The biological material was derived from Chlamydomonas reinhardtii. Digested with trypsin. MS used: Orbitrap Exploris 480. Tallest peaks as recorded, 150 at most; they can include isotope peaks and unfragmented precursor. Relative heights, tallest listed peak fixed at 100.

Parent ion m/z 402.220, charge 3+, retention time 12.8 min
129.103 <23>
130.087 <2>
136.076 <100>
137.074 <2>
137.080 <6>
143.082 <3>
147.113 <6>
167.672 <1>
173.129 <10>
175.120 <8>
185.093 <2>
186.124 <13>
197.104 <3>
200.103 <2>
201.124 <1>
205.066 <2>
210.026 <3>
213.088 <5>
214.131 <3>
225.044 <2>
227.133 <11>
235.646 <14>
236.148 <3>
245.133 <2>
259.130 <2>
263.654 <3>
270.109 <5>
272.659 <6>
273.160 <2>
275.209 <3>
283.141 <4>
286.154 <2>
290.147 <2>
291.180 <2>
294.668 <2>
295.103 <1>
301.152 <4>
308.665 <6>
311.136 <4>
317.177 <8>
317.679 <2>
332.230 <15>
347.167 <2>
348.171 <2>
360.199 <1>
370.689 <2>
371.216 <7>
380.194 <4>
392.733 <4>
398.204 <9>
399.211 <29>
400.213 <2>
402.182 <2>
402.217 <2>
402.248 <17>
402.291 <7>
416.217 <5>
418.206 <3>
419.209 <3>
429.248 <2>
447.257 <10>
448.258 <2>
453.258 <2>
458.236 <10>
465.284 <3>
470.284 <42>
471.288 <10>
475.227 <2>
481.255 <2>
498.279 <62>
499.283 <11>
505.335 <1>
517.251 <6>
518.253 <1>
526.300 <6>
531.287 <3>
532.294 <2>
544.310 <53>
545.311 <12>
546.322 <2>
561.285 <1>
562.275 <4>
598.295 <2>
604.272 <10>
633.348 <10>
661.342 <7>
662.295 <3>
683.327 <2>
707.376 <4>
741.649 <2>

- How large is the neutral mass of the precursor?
  The m/z less the proton mass (1.00728), all multiplied by 3, is 1203.638 Da.

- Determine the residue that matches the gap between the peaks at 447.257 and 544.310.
  A residue mass of 97.053, that of proline (P), matches the observed gap of 97.053.

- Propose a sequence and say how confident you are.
  GRGQVYPDGKK
Certainty: 0.99

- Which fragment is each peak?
    147.113 y1
  275.209 y2
  332.230 y3
  447.257 y4
  544.310 y5
  272.659 y5^2
  707.376 y6
  214.131 b2
  399.211 b4
  498.279 b5
  661.342 b6
  129.103 y1-H2O
  130.087 y1-NH3
  429.248 y4-H2O
  526.300 y5-H2O
  263.654 y5-H2O^2
  197.104 b2-NH3
  481.255 b5-NH3
  371.216 a4
  470.284 a5
  633.348 a6
  402.217 precursor^3
  185.093 internal PD-CO
  186.124 internal GK
  213.088 internal PD
  270.109 internal PDG
  301.152 internal DGK
  398.204 internal PDGK
  136.076 Imm-Y
  137.080 Imm-Y isotope
  273.160 y5^2 isotope
  400.213 b4 isotope
  448.258 y4 isotope
  471.288 a5 isotope
  499.283 b5 isotope
  545.311 y5 isotope

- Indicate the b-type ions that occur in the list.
  b2, b4, b5 and b6.

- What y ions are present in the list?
  y1, y2, y3, y4, y5 and y6.

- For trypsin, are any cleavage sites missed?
  Missed cleavage count: 2; located after R2 and K10.

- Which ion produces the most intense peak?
  The identity of the m/z 136.076 peak is Imm-Y: the immonium ion of tyrosine.